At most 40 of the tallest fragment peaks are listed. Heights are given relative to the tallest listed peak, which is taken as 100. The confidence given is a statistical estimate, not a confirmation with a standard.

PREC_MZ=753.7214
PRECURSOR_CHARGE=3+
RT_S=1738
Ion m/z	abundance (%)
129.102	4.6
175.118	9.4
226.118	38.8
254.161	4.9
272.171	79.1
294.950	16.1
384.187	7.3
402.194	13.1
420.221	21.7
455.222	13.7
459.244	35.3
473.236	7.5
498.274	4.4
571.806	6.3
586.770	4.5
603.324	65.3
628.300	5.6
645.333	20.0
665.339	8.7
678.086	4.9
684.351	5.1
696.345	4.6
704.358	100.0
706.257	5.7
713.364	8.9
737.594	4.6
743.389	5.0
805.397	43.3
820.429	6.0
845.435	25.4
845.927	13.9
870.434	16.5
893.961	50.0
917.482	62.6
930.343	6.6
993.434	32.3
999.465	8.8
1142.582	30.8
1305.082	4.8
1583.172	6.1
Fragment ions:
  175.118 y(1)
  272.171 y(2)
  820.429 y(7)
  917.482 y(8)
  459.244 y(8)^2
  1142.582 y(10)
  571.806 y(10)^2
  684.351 y(12)^2
  845.435 y(15)^2
  893.961 y(16)^2
  402.194 b(5)
  473.236 b(6)
  254.161 y(2)-18
  226.118 b(3)-18
  384.187 b(5)-18
  455.222 b(6)-18
  420.221 internal-PPPQ
  645.333 internal-PPPQPQ
Candidates, best first:
  AATSAAPPPQPQPQPPPQPEPR, 0.90
Formula: C100H155N29O31
Mass error: -0.9 ppm
Cleavages seen: 9 of 21
Order not fixed by the main ion series: A1-A5, P8-Q10, P11-Q12, P13-Q14, P16-E20

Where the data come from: Organism: Homo sapiens. Peptides were fragmented with HCD.